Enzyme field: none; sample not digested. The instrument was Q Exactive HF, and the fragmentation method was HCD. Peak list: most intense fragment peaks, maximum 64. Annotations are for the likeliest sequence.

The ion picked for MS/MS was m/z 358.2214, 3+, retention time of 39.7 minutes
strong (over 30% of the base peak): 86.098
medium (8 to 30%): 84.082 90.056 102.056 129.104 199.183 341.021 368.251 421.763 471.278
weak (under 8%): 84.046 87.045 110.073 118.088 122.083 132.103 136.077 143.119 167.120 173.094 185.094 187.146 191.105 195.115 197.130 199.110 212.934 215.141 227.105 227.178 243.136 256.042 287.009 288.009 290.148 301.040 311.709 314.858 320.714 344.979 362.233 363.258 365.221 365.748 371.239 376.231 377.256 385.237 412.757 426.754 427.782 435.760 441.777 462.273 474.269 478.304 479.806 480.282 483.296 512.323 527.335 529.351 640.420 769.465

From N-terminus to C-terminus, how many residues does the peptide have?
It has 9 residues.

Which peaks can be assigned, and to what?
{"y1": 90.056, "y2": 191.105, "y8^2+": 480.282, "b2": 227.178, "b4": 512.323, "b5": 640.420, "b5^2+": 320.714, "b6^2+": 377.256, "b7^2+": 441.777, "y2-H2O": 173.094, "y8-H2O^2+": 471.278, "b5-H2O^2+": 311.709, "b6-H2O^2+": 368.251, "b8-H2O^2+": 483.296, "a2": 199.183, "int. LE-CO": 215.141, "int. LE": 243.136, "int. LREK": 527.335, "Imm-E-H2O": 84.046, "Imm-K-NH3": 84.082, "Imm-L/I": 86.098, "Imm-E": 102.056}

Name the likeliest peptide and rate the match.
LLREKLETA, probability 0.85; alternatively IKRELELTA, probability 0.15
The evidence is split between these peptides.

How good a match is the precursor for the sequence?
Referenced to the computed m/z of 358.2169, the error is +12.6 ppm.